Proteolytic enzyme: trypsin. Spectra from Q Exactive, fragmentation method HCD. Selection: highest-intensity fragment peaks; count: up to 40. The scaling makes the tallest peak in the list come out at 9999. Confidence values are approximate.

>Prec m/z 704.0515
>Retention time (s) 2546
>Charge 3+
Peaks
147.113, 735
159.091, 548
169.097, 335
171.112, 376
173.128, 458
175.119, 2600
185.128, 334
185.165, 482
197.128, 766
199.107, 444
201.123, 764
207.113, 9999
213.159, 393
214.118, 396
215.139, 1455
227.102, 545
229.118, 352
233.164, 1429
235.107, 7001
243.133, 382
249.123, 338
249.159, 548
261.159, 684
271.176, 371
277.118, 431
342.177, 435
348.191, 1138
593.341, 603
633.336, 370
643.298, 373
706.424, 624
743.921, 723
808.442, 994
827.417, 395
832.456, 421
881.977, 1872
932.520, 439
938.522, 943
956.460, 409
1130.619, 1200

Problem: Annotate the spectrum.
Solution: 171.112 (int PT-CO), 173.128 (int SL-CO), 175.119 (y1+), 185.128 (int AI), 199.107 (int PT), 201.123 (int SL), 207.113 (a2+), 215.139 (int EI-CO), 227.102 (int PE), 233.164 (int LF-CO), 235.107 (b2+), 243.133 (int EI), 249.123 (int FE-CO), 261.159 (int LF), 271.176 (y2-NH3+), 277.118 (int FE), 348.191 (b3+), 593.341 (y5+), 706.424 (y6+), 743.921 (y13++), 808.442 (y14++), 881.977 (y15++), 932.520 (y8+), 938.522 (y16++), 1130.619 (y10+)

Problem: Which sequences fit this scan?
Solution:
#1 AYLFESLRPTPEISFAIR (0.99)

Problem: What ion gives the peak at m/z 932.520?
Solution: The ion y8+ accounts for m/z 932.520: the last 8 residues (PEISFAIR), charge 1+.

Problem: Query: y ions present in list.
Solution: y1, y5, y6, y8, y10, y13, y14, y15 and y16.

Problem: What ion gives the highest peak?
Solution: m/z 207.113 is a2+: the first 2 residues (AY), charge 1+, minus CO.